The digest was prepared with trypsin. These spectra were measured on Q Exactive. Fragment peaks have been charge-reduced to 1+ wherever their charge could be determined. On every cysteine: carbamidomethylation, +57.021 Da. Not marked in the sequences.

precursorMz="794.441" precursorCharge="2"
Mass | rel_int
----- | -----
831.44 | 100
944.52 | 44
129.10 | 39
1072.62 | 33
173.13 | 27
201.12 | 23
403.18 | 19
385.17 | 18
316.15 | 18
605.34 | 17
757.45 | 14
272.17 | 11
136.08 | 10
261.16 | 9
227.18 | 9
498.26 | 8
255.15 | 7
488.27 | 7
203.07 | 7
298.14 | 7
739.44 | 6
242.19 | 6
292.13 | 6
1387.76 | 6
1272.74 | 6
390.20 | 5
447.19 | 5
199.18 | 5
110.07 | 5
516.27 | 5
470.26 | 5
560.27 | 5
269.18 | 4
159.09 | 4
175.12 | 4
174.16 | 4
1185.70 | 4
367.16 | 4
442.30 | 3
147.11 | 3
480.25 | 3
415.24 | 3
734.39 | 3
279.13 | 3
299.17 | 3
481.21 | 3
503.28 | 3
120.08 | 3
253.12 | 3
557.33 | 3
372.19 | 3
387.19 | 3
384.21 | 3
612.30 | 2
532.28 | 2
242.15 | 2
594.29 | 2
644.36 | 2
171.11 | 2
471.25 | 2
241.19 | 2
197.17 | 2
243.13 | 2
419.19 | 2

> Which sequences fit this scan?
1) SLDSLKLPEGYIPR (99%)

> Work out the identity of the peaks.
ion	m/z
imm. Y	136.08
a2	173.13
y1	175.12
b2	201.12
DS internal	203.07
LK internal	242.19
y2-NH3	255.15
y2	272.17
b3-H2O	298.14
b3	316.15
b4-H2O	385.17
b4	403.18
SLKL internal	442.30
PEGY internal	447.19
a5	488.27
b5-H2O	498.26
b5	516.27
PEGYI internal	560.27
y5	605.34
b6	644.36
y6	734.39
b7-H2O	739.44
b7	757.45
y7	831.44
y8	944.52
y9	1072.62
y10	1185.70
y11	1272.74
y12	1387.76

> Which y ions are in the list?
y1, y2, y5, y6, y7, y8, y9, y10, y11 and y12.